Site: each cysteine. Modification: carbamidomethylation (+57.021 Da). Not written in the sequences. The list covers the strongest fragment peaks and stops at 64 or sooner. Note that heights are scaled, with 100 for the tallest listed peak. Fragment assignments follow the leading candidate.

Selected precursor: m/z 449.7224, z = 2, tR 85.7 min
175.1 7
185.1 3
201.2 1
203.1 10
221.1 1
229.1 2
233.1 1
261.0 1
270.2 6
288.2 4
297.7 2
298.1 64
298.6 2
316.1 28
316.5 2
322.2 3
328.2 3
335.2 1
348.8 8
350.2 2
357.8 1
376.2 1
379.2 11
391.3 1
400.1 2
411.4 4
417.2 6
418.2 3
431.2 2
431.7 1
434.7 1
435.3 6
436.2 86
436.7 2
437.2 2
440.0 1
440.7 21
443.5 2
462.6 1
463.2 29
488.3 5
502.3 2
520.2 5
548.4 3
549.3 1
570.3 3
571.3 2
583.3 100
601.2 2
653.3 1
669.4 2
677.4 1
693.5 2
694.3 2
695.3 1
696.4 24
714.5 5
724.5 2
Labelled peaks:
322.2 y2 +FR
379.2 y3 +G
436.2 y4 +G
583.3 y5 +F
696.4 y6 +L
348.8 y6++
203.1 b2 +DS
316.1 b3 +L
463.2 b4 +F
520.2 b5 +G
185.1 b2-H2O
298.1 b3-H2O
502.3 b5-H2O
288.2 a3
435.3 a4
440.7 precursor-H2O++
Possible peptides:
1. DSLFGGFR, very strong
Calculated mass: 897.4345 Da
Precursor mass error: -4.7 ppm
Bonds covered: 5 of 7
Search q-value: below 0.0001
From protein: EF-hand domain-containing protein (AB1Y20_016585, A0AB34IBS7)
Location: 1045-1052
Protein's organism: Prymnesium parvum
Measured neutral mass: 897.430 Da

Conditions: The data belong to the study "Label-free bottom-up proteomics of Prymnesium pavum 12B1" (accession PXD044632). This one is from Prymnesium parvum. For digestion, trypsin was used. Acquisition: CID on Orbitrap Fusion. The fragment scans are low resolution (about ±0.5 m/z).